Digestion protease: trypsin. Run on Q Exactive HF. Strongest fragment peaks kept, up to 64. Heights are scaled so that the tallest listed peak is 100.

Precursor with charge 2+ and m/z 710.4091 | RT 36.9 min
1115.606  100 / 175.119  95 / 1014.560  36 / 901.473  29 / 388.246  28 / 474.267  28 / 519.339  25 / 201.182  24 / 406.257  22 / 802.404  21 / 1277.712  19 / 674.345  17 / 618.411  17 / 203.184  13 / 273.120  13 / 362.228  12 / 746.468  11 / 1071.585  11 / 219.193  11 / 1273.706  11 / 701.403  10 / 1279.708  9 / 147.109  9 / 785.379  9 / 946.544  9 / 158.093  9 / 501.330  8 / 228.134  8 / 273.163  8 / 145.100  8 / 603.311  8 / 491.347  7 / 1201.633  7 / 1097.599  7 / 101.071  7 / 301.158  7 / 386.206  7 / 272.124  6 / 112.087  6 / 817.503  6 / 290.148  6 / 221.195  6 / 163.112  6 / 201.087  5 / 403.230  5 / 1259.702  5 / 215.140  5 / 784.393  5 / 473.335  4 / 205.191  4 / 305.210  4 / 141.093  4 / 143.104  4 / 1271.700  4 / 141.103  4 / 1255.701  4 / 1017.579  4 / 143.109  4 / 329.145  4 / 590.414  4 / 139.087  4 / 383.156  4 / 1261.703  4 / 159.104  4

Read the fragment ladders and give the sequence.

Precursor m/z = 710.4091, charge = 2+, neutral mass = 1418.804 Da.

y ladder, read from the C-terminal end, beginning with water plus a proton (19.018):
y1 175.119: +156.101 = R
y2 290.148: +115.029 = D
y3 403.230: +113.082 = L/I
y4 474.267: +71.037 = A
y5 603.311: +129.044 = E
y6 674.345: +71.034 = A
y7 802.404: +128.059 = Q
y8 901.473: +99.069 = V
y9 1014.560: +113.087 = L/I
From the last y ion up to MH+: 405.25 = T with the terminal +304.21

Stepping through the b ions from the N-terminus, beginning from a proton (1.007):
b1 406.257: +405.250 = T with the terminal +304.21
b2 519.339: +113.082 = L/I
b3 618.411: +99.072 = V
b4 746.468: +128.057 = Q
b5 817.503: +71.035 = A
b6 946.544: +129.041 = E
b7 1017.579: +71.035 = A
(MH+ - H2O) less the final b ion: 384.22 = an unread stretch

Match: (+304.21)-TLVQAEALDR, calculated mass 1418.804 Da. The masses do not tell L from I, so that choice is not read from the ladders.

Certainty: confident
Fragment ions:
| m/z | ion |
|---|---|
| 101.07 | Q immonium |
| 112.09 | R-NH3 immonium |
| 158.09 | y1-NH3 |
| 175.12 | y1 |
| 201.09 | internal AE |
| 228.13 | internal VQ |
| 272.12 | internal AEA |
| 273.12 | y2-NH3 |
| 290.15 | y2 |
| 305.21 | cleaved tag |
| 329.15 | internal QAE |
| 386.21 | y3-NH3 |
| 403.23 | y3 |
| 406.26 | b1 |
| 474.27 | y4 |
| 491.35 | a2 |
| 501.33 | b2-H2O |
| 519.34 | b2 |
| 590.41 | a3 |
| 603.31 | y5 |
| 618.41 | b3 |
| 674.35 | y6 |
| 701.40 | prec-H2O^2+ |
| 746.47 | b4 |
| 784.39 | y7-H2O |
| 785.38 | y7-NH3 |
| 802.40 | y7 |
| 817.50 | b5 |
| 901.47 | y8 |
| 946.54 | b6 |
| 1014.56 | y9 |
| 1017.58 | b7 |